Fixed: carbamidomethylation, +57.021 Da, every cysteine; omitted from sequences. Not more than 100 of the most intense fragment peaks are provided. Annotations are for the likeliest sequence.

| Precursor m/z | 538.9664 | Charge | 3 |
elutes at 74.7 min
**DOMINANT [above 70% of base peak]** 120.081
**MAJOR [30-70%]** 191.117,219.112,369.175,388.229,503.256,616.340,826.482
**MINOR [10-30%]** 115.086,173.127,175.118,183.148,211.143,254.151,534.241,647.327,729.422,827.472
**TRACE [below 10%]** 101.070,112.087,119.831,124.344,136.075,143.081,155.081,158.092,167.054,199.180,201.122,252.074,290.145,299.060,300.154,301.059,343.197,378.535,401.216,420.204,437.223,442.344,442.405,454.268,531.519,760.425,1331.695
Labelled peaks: 112.087: imm. R-NH3, 120.081: imm. F, 158.092: y1-NH3, 173.127: int SI-CO, 175.118: y1, 183.148: int LP-CO, 191.117: a2, 201.122: int SI, 211.143: int LP, 219.112: b2, 290.145: b3, 300.154: int IAD, 343.197: int ASIA, 388.229: y3, 503.256: y4, 616.340: y5, 729.422: y6, 826.482: y7
Top hit: AFASIADLPLIDVNR
Confidence in the match: 99%
Lower-ranked matches: none
Modified residues: none | Chemical formula: C73H119N19O22 | Precursor mass error: -0.2 ppm | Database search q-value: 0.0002 | Protein: Hexokinase (HMPREF9195_01356, A0AA87TEV2) | Position in protein: 315-329

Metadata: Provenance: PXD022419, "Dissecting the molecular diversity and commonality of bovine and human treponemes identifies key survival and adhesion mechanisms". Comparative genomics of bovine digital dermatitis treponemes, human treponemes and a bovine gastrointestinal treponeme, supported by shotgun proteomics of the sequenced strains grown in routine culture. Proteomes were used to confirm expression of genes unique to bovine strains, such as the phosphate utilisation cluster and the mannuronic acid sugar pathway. Proteins were proteolysed with trypsin. The measurements were made on Q Exactive.